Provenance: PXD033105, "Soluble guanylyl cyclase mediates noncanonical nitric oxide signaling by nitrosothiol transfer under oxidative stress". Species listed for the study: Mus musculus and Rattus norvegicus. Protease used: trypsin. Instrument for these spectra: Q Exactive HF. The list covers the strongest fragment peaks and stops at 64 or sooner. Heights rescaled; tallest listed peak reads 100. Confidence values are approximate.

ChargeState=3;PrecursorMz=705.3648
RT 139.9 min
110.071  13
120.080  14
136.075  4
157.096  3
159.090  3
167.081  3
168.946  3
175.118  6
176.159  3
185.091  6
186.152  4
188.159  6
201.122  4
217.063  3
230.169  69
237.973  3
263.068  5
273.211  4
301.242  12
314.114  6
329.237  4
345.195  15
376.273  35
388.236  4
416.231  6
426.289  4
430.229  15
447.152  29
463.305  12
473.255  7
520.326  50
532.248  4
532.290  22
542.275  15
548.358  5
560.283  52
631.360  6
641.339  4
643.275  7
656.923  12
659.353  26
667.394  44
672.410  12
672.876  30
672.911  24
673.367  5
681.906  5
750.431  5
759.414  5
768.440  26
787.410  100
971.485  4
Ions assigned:
Imm-F 120.080
int. PS-CO 157.096
int. PS-H2O 167.081
int. PS 185.091
cleaved tag 230.169
int. M[Oxidation]D 263.068
b1 345.195
y1 376.273
a2 388.236
b2 416.231
int. PSM[Oxidation]D 447.152
y2 463.305
b3 473.255
y3 520.326
a4 532.290
b4-H2O 542.275
b4 560.283
a5 631.360
b5-H2O 641.339
b5 659.353
y4 667.394
y5-H2O 750.431
a6 759.414
y5 768.440
b6 787.410
b8 971.485
Best candidate: [TMT6plex]-DAGSVQPSM[Oxidation]DLTFGSK[TMT6plex]
Posterior probability: 99%
Other possibilities: none
Mods: a TMT 6/10/11-plex tag on the N-terminus, oxidation on M9 and a TMT 6/10/11-plex tag on K16
Chemical formula: C85[13C]8H150N20[15N]2O31S
Calculated mass: 2113.0767 Da
Protein match: Progranulin (Grn, P23785)
Taxon: Rattus norvegicus